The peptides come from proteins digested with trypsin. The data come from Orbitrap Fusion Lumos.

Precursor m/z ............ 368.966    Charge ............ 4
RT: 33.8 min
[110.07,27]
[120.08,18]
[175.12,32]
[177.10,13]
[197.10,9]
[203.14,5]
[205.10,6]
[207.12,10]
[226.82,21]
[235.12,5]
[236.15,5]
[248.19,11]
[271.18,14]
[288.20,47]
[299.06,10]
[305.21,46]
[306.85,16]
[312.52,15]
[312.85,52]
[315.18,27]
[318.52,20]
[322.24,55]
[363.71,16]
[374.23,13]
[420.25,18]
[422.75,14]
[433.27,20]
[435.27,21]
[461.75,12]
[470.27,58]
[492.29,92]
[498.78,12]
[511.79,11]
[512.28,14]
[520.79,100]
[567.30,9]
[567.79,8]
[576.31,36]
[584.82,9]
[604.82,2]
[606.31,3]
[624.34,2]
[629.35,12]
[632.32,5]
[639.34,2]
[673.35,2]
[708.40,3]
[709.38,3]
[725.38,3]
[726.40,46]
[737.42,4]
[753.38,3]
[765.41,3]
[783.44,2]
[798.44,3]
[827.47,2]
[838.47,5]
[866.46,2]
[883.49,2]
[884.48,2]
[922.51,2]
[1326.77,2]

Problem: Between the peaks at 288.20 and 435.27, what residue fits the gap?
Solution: The spacing of 147.07 matches phenylalanine (F), whose residue mass is 147.07.

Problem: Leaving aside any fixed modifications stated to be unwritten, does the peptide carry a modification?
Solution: Yep: a TMTpro tag on the N-terminus.

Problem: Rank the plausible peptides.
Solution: (tmtpro)-QTGRPHGFLR
Assignment confidence: confident, 99%

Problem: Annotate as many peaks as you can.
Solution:
imm H: 110.07
imm F: 120.08
y1: 175.12
GF-CO internal: 177.10
GF internal: 205.10
PH-CO internal: 207.12
PH internal: 235.12
y2-NH3: 271.18
y2: 288.20
whole tag: 305.21
y5^2+: 315.18
y6^2+: 363.71
b4^2+: 374.23
b5^2+: 422.75
b1: 433.27
y3: 435.27
y8-NH3^2+: 461.75
y8^2+: 470.27
y4: 492.29
y9-H2O^2+: 511.79
y9-NH3^2+: 512.28
y9^2+: 520.79
y5: 629.35
y6-NH3: 709.38
y6: 726.40
b5-NH3: 827.47
y8-NH3: 922.51

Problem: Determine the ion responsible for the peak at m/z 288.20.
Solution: That's y2 at m/z 288.20, in other words the last 2 residues (LR), charge 1+.

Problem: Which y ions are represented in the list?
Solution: y1, y2, y3, y4, y5, y6, y8 and y9.

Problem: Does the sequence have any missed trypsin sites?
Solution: No.